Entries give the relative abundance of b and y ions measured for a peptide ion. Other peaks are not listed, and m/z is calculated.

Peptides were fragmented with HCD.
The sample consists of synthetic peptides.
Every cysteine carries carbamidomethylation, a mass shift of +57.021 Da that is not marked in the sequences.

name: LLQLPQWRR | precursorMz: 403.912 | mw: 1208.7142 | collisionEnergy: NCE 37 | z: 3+
175.119 78 y_1
227.175 9 b_2
323.183 7 y_4^2+
331.220 4 y_2
355.234 5 b_3
371.709 100 y_5^2+
428.251 35 y_6^2+
492.280 34 y_7^2+
517.299 6 y_3
518.309 2 b_8^2+
548.822 27 y_8^2+
645.358 7 y_4
742.411 39 y_5
855.495 5 y_6

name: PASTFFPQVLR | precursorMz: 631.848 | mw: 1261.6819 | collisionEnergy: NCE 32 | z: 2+
169.097 53 b_2
175.119 14 y_1
256.129 23 b_3
288.203 5 y_2
306.695 2 y_5^2+
357.177 12 b_4
387.271 2 y_3
504.245 5 b_5
515.330 2 y_4
612.383 97 y_5
651.314 5 b_6
759.451 65 y_6
876.425 2 b_8
906.520 100 y_7
1007.567 38 y_8
1094.599 94 y_9
1165.636 54 y_10

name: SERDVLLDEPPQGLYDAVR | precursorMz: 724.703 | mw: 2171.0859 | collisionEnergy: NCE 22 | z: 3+
175.119 1 y_1
217.082 1 b_2
274.187 1 y_2
345.224 1 y_3
350.685 1 b_6^2+
373.183 1 b_3
397.214 1 y_7^2+
407.227 1 b_7^2+
460.251 2 y_4
461.243 1 y_8^2+
464.740 4 b_8^2+
509.769 5 y_9^2+
529.262 5 b_9^2+
558.296 100 y_10^2+
577.788 5 b_10^2+
587.278 2 b_5
622.817 2 y_11^2+
623.315 7 y_5
626.314 2 b_11^2+
680.331 1 y_12^2+
690.344 3 b_12^2+
700.362 8 b_6
718.854 3 b_13^2+
736.399 3 y_6
736.873 1 y_13^2+
775.396 2 b_14^2+
793.415 11 y_14^2+
793.420 11 y_7
813.446 8 b_7
856.928 1 b_15^2+
921.479 2 y_8
928.473 9 b_8
999.494 1 b_18^2+
1018.532 20 y_9
1057.516 46 b_9
1115.584 9 y_10
1154.569 1 b_10
1244.627 1 y_11
1359.654 1 y_12

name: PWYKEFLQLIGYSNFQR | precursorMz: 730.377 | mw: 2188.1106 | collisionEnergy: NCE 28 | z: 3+
175.119 4 y_1
284.139 10 b_2
303.178 1 y_2
326.164 1 y_5^2+
407.696 3 y_6^2+
447.203 3 b_3
450.246 2 y_3
482.750 4 b_7^2+
492.749 2 y_8^2+
546.779 13 b_8^2+
564.289 5 y_4
575.298 4 b_4
603.321 24 b_9^2+
651.321 19 y_5
659.863 3 b_10^2+
688.374 2 b_11^2+
704.340 2 b_5
814.384 17 y_6
851.409 3 b_6
871.406 100 y_7
953.497 3 y_15^2+
964.493 7 b_7
984.490 32 y_8
1046.536 3 y_16^2+
1092.551 12 b_8
1097.574 12 y_9
1205.635 9 b_9
1225.632 3 y_10

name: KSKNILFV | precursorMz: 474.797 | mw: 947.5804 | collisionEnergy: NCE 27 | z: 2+
118.086 21 y_1
216.134 3 b_2
265.155 100 y_2
342.724 8 b_6^2+
344.229 4 b_3
378.239 4 y_3
416.258 16 b_7^2+
571.356 19 b_5
684.440 75 b_6
733.461 2 y_6
820.493 20 y_7
831.509 21 b_7

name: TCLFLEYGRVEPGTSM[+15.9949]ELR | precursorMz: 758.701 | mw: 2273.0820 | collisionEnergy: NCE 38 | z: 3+
175.119 36 y_1
262.086 100 b_2
288.203 49 y_2
375.170 29 b_3
417.246 6 y_3
453.721 3 y_8^2+
522.238 3 b_4
674.338 2 y_12^2+
752.361 1 y_6
755.870 9 y_13^2+
809.382 3 y_7
876.933 9 y_15^2+
906.435 13 y_8
950.467 13 y_16^2+
1007.009 7 y_17^2+
1035.478 5 y_9
1134.546 2 y_10
1140.551 2 b_9
1368.662 2 b_11

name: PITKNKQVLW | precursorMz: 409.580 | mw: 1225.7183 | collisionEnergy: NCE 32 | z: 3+
205.097 100 y_1
211.144 44 b_2
312.192 13 b_3
318.181 16 y_2
341.716 6 b_6^2+
405.745 26 b_7^2+
440.287 7 b_4
455.279 21 b_8^2+
458.274 4 y_7^2+
508.798 4 y_8^2+
511.821 6 b_9^2+
554.330 6 b_5
787.446 2 y_6
810.483 8 b_7
909.552 7 b_8

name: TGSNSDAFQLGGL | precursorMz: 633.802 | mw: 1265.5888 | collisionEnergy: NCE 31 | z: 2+
132.102 97 y_1
159.076 11 b_2
189.123 100 y_2
246.145 51 y_3
359.229 42 y_4
360.151 5 b_4
447.183 5 b_5
487.287 10 y_5
562.210 14 b_6
633.247 40 b_7
780.316 20 b_8
908.374 38 b_9
1021.458 10 b_10
1135.501 3 b_12

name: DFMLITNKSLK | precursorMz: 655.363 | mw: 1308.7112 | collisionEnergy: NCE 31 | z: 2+
147.113 16 y_1
260.197 4 y_2
263.103 95 b_2
347.229 11 y_3
394.143 75 b_3
402.253 6 y_7^2+
458.795 14 y_8^2+
475.324 7 y_4
507.227 27 b_4
524.315 34 y_9^2+
589.367 16 y_5
597.849 10 y_10^2+
620.311 5 b_5
690.414 76 y_6
721.359 1 b_6
803.499 100 y_7
916.583 73 y_8
1047.623 33 y_9
1050.529 7 b_9
1163.613 3 b_10

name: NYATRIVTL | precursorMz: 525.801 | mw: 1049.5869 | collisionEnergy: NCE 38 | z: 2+
132.102 29 y_1
233.150 25 y_2
278.114 11 b_2
349.151 6 b_3
450.198 3 b_4
601.403 6 y_5
606.299 17 b_5
702.451 31 y_6
719.383 10 b_6
773.488 100 y_7
818.452 8 b_7
919.500 3 b_8
936.551 7 y_8

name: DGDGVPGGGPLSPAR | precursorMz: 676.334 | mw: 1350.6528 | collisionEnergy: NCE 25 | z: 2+
173.056 1 b_2
175.119 1 y_1
288.083 3 b_3
343.209 3 y_3
345.104 14 b_4
430.241 2 y_4
444.173 21 b_5
454.751 46 y_10^2+
504.285 1 y_11^2+
541.225 1 b_6
640.378 2 y_6
697.399 1 y_7
712.290 1 b_9
754.421 1 y_8
811.442 3 y_9
908.495 100 y_10
922.427 1 b_11
1007.563 1 y_11
1009.458 1 b_12
1064.585 1 y_12

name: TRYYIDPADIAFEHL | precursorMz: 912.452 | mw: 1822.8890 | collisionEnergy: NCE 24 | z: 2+
258.156 4 b_2
269.161 49 y_2
398.203 15 y_3
545.272 13 y_4
604.801 4 b_10^2+
616.309 13 y_5
640.320 9 b_11^2+
697.367 7 b_5
713.854 3 b_12^2+
729.393 23 y_6
778.375 4 b_13^2+
812.394 100 b_6
844.420 3 y_7
846.904 75 b_14^2+
980.484 3 b_8
1012.510 69 y_9
1095.510 32 b_9
1127.537 6 y_10
1208.595 13 b_10
1279.632 16 b_11
1426.700 14 b_12
1555.743 38 b_13
1566.747 3 y_13

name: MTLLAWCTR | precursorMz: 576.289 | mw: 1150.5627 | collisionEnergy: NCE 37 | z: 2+
175.119 18 y_1
233.095 24 b_2
276.167 7 y_2
346.180 8 b_3
436.197 13 y_3
459.264 1 b_4
622.277 47 y_4
693.314 100 y_5
806.398 69 y_6
919.482 41 y_7
1020.530 19 y_8